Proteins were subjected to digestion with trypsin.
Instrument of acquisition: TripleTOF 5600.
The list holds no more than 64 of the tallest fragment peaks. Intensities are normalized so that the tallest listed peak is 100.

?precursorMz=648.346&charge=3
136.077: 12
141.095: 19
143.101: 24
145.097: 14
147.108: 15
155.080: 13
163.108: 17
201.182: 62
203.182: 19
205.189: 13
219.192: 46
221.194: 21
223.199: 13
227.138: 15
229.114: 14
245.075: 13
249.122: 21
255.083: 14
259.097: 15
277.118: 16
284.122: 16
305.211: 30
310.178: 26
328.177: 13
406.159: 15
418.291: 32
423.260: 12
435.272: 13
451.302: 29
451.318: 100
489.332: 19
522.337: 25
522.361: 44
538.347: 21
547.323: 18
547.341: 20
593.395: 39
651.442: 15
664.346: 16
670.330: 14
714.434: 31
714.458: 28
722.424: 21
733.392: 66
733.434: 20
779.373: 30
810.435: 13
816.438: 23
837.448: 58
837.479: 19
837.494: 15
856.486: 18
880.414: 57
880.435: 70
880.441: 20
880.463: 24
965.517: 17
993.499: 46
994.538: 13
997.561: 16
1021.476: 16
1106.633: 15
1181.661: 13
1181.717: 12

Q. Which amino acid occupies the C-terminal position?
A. Lysine [K].

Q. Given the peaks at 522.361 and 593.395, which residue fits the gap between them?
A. Gap: 71.034 | Match: alanine (A) | Residue mass: 71.037

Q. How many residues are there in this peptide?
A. It has 12 residues.

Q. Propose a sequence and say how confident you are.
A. [+304.2054]-LEADM[+15.9949]LLDEAAK[+304.2054]
Posterior probability: 0.99
Lower-ranked matches: -

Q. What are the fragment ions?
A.
451.318: y1
522.361: y2
593.395: y3
722.424: y4
837.448: y5
418.291: b1
547.341: b2
733.392: b4
880.441: b5
816.438: b5-CH4SO
305.211: intact tag

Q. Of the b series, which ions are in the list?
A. b1, b2, b4 and b5.

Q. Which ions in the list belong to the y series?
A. y1, y2, y3, y4 and y5.

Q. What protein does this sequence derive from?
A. DJ-1/PfpI domain-containing protein (Ahy_A07g037274, A0A445CI93), residues 297 to 308; number of other genes with the same peptide: 1.

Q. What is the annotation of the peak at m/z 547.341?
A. m/z 547.341 = b2; the first 2 residues (LE), charge 1+.